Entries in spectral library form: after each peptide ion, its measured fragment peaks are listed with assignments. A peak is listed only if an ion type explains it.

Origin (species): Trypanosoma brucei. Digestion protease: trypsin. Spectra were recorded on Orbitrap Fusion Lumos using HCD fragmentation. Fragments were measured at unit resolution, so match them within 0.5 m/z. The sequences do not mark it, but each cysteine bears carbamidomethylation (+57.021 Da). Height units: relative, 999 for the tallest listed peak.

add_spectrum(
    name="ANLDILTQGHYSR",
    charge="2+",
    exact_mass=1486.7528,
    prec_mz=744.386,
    peak_list=[(136.06,563,"imm Y"),(157.12,212,"y(1)-H2O"),(158.07,281,"a(2) or y(1)-NH3"),(169.11,335,"b(2)-NH3"),(175.10,615,"y(1)"),(186.09,990,"b(2)"),(244.13,232,"y(2)-H2O"),(262.15,209,"y(2)"),(299.21,344,"b(3)"),(386.17,226,"a(4)"),(397.20,355,"b(4)-NH3"),(414.24,580,"b(4)"),(425.23,262,"y(3)"),(510.38,217,"b(5)-NH3"),(527.29,213,"b(5)"),(562.30,254,"y(4)"),(619.29,639,"y(5)"),(735.63,239,"parent-H2O++"),(747.33,336,"y(6)"),(848.54,999,"y(7)"),(849.51,405,"y(7) M+1"),(961.54,908,"y(8)"),(962.54,467,"y(8) M+1"),(1074.64,314,"y(9)"),(1189.66,510,"y(10)"),(1190.71,302,"y(10) M+1")]
)
How sure: 99%